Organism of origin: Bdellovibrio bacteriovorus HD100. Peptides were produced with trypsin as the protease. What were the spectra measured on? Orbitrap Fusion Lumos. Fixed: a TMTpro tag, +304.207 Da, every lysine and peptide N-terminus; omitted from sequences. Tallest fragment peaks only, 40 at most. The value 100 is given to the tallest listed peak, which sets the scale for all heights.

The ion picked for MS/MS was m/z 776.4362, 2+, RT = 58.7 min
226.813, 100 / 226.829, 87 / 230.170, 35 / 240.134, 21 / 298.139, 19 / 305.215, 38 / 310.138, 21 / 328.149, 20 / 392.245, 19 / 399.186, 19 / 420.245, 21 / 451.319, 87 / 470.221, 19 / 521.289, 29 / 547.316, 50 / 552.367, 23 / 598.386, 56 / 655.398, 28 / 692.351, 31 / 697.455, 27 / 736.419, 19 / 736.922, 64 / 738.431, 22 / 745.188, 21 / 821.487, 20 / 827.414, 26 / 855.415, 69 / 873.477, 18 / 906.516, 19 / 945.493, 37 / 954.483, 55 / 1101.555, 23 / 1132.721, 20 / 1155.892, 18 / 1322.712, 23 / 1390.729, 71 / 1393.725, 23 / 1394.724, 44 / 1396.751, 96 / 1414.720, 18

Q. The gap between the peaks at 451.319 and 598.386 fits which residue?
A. The interval measures 147.067 and matches phenylalanine (F), residue mass 147.068.

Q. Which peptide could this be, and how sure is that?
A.
1. SENGYVFK | 99%

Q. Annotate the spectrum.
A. 305.215: tag ion, 392.245: b1, 451.319: y1, 521.289: b2, 598.386: y2, 692.351: b4, 697.455: y3, 855.415: b5, 954.483: b6, 1101.555: b7

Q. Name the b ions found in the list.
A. b1, b2, b4, b5, b6 and b7.

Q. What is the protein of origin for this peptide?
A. Organic solvent tolerance-like N-terminal domain-containing protein (Bd0840, Q6MPL1), residues 146 to 153.